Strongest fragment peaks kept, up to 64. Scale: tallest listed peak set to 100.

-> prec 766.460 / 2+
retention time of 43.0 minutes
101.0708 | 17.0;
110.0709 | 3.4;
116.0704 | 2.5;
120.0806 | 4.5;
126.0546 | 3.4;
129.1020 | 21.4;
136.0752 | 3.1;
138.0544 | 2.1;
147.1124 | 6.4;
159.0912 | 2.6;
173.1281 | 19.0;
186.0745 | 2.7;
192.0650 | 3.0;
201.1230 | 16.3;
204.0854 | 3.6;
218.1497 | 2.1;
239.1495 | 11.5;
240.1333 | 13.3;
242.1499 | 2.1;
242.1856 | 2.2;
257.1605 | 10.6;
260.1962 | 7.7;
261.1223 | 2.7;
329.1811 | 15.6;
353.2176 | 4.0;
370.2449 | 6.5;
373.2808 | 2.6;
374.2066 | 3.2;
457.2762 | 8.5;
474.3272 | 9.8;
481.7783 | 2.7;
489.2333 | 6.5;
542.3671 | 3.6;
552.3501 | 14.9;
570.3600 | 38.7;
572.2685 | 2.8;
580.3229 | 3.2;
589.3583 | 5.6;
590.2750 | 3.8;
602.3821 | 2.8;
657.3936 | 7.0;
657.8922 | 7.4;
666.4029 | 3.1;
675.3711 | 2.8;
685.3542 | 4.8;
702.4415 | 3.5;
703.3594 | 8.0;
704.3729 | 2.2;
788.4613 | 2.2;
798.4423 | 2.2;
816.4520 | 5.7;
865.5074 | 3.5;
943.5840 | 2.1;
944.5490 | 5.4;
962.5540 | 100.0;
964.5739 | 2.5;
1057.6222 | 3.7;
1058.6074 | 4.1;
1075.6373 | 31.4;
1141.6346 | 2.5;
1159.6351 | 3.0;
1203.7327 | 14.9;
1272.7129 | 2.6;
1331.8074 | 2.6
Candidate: SLQKLPYIDTLLK
Confidence in the match: 0.99
Mods: none
Share of listed intensity explained: 79%
Bond coverage: 11 of 12
Ion assignments:
147.1124 y1 +K
260.1962 y2 +L
373.2808 y3 +L
474.3272 y4 +T
589.3583 y5 +D
702.4415 y6 +I
865.5074 y7 +Y
962.5540 y8 +P
481.7783 y8++
1075.6373 y9 +L
1203.7327 y10 +K
666.4029 y11++ +Q
201.1230 b2 +SL
329.1811 b3 +Q
457.2762 b4 +K
570.3600 b5 +L
1159.6351 b10
580.3229 b10++
1272.7129 b11 +L
129.1020 y1-H2O
242.1856 y2-H2O
944.5490 y8-H2O
1057.6222 y9-H2O
657.3936 y11-H2O++
657.8922 y11-NH3++
552.3501 b5-H2O
173.1281 a2
542.3671 a5
242.1499 int(LQ)
257.1605 int(QK)
261.1223 int(PY)
370.2449 int(LQK)
374.2066 int(LPY)
489.2333 int(PYID)
101.0708 Imm-Q
136.0752 Imm-Y

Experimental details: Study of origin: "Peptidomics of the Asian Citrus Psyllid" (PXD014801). Organism(s): Diaphorina citri. No digest: the peptides were measured without adding a protease. Instrument = Orbitrap Fusion Lumos.